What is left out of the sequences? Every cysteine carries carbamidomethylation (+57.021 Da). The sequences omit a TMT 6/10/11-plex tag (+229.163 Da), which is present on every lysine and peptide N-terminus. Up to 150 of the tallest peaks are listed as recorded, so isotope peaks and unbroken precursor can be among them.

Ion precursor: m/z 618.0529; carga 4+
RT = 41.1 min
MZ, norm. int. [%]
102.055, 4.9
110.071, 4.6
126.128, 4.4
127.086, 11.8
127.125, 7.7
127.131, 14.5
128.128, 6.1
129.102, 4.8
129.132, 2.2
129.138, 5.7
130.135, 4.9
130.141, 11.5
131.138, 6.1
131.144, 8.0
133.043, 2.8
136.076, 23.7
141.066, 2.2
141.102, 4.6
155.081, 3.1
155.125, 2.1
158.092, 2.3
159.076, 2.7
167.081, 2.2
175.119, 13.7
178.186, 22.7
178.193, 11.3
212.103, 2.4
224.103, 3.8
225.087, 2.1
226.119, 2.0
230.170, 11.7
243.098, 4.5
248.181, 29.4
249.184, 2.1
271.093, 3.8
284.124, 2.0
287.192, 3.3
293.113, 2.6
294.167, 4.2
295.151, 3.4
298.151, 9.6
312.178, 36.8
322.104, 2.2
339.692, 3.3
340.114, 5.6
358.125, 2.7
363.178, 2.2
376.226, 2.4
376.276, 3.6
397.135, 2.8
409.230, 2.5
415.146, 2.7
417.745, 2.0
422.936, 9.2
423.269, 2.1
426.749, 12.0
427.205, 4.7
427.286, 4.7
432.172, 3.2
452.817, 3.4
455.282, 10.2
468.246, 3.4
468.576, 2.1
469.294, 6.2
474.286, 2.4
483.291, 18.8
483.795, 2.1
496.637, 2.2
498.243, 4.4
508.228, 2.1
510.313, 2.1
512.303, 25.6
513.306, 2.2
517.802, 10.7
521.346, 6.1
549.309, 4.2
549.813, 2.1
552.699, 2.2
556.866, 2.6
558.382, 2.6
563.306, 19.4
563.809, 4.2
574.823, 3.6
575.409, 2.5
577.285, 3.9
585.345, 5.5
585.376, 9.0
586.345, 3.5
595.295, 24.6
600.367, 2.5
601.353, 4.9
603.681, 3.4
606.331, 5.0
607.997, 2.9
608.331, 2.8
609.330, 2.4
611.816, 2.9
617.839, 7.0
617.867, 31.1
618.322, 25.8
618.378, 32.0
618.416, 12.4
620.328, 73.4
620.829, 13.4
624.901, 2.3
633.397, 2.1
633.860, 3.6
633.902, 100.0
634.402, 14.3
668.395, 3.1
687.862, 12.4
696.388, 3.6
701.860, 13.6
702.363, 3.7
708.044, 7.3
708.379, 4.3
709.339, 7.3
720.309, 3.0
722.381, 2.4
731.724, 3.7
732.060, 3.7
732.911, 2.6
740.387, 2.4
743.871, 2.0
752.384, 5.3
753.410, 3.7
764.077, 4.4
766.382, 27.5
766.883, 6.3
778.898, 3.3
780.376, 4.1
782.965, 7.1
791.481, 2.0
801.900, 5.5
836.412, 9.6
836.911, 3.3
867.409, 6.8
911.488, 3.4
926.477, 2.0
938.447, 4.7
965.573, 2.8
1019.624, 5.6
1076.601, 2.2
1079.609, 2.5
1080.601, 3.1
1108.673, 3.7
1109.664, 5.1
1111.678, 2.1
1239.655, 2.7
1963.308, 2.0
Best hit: RHEVTICNYEASANPADHR
Match confidence: secure
PTMs: only the fixed ones
Calculated monoisotopic mass: 2468.1818 Da
Precursor error: +0.3 ppm
Intensity explained: 44%
Taxon: Homo sapiens
Precursor neutral mass: 2468.182 Da
Residues whose order the peaks leave open: R1-V4
Annotation: y1 = 175.119 | y2 = 312.178 | y3 = 427.205 | y4 = 498.243 | y5 = 595.295 | y5^2 = 298.151 | y6 = 709.339 | y7 = 780.376 | y8 = 867.409 | y9 = 938.447 | b4^2 = 376.226 | b5^2 = 426.749 | b6 = 965.573 | b6^2 = 483.291 | b7^2 = 563.306 | b8 = 1239.655 | b8^2 = 620.328 | b9^2 = 701.860 | b9^3 = 468.246 | b10^2 = 766.382 | b11^2 = 801.900 | y1-17 = 158.092 | y2-18 = 294.167 | y2-17 = 295.151 | y5-18 = 577.285 | b5-18^2 = 417.745 | b6-18^2 = 474.286 | b8-17^2 = 611.816 | b12-18^2 = 836.412 | internal AS-18 = 141.066 | internal AS = 159.076 | internal NP = 212.103 | internal PAD = 284.124 | internal YE = 293.113 | immonium E = 102.055 | immonium H = 110.071 | immonium C(cam) = 133.043 | immonium Y = 136.076 | whole tag = 230.170 | tag reporter = 126.128 | tag reporter = 127.125 | tag reporter = 127.131 | tag reporter = 128.128 | tag reporter = 129.132 | tag reporter = 129.138 | tag reporter = 130.135 | tag reporter = 130.141 | tag reporter = 131.138 | tag reporter = 131.144 | b9^3 isotope = 468.576 | b6^2 isotope = 483.795 | b7^2 isotope = 563.809 | b8^2 isotope = 620.829 | b9^2 isotope = 702.363 | b10^2 isotope = 766.883 | b12-18^2 isotope = 836.911

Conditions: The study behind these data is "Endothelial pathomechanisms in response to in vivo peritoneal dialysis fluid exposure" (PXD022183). The origin of the sample is Homo sapiens. The digesting enzyme was trypsin. Spectra from Q Exactive, fragmentation method HCD.